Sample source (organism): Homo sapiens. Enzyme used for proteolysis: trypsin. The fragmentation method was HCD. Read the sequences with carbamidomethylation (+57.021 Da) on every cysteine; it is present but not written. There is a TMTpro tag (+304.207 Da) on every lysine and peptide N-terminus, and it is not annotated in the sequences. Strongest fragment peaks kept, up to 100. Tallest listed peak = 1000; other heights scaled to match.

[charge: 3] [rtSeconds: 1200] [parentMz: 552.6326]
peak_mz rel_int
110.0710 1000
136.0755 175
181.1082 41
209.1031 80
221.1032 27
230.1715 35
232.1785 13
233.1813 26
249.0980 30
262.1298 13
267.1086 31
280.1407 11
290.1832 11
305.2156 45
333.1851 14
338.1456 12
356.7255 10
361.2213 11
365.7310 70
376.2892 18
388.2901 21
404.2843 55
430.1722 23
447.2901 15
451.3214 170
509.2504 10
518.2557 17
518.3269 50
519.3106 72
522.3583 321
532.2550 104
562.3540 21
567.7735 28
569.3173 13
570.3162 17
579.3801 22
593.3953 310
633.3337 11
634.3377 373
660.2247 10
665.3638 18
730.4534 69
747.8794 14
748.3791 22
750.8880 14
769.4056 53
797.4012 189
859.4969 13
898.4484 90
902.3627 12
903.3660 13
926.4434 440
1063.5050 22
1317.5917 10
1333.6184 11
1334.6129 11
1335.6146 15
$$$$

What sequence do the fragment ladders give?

For the precursor at m/z 552.6326 in charge state 3+, the neutral mass is 1654.876 Da.

From a start of water plus a proton (19.018), the y ions read from the C-terminal end:
y1 451.3214: +432.3036 = K(+304.21)
y2 522.3583: +71.0369 = A
y3 593.3953: +71.0370 = A
y4 730.4534: +137.0581 = H
y5 859.4969: +129.0435 = E
From the last y ion up to MH+: 796.39 = a gap, not read here

From the N-terminus, the b series, with one proton (1.007) as its origin:
b1 404.2843: +403.2770 = V with the terminal +304.21
b2 519.3106: +115.0263 = D
b3 634.3377: +115.0271 = D
b4 797.4012: +163.0635 = Y
b5 926.4434: +129.0422 = E
b6 1063.5050: +137.0616 = H
Step from the last b ion to MH+ less water: 574.37 = a gap, not read here

We match the spectrum to VDDYEHAAK, calculated mass 1654.881 Da.

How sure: secure
Explained peaks: 110.0710 -> imm. H, 926.4434 -> b5, 634.3377 -> b3, 522.3583 -> y2, 593.3953 -> y3, 797.4012 -> b4, 136.0755 -> imm. Y, 451.3214 -> y1, 532.2550 -> b6^2, 898.4484 -> a5, 209.1031 -> HA internal, 519.3106 -> b2, 365.7310 -> y4^2, 730.4534 -> y4, 404.2843 -> b1, 769.4056 -> a4, 305.2156 -> whole tag, 181.1082 -> HA-CO internal, 267.1086 -> EH internal, 249.0980 -> EH-H2O internal, 567.7735 -> b7^2, 430.1722 -> YEH internal, 1063.5050 -> b6, 376.2892 -> a1, 859.4969 -> y5, 338.1456 -> EHA internal, 280.1407 -> HAA internal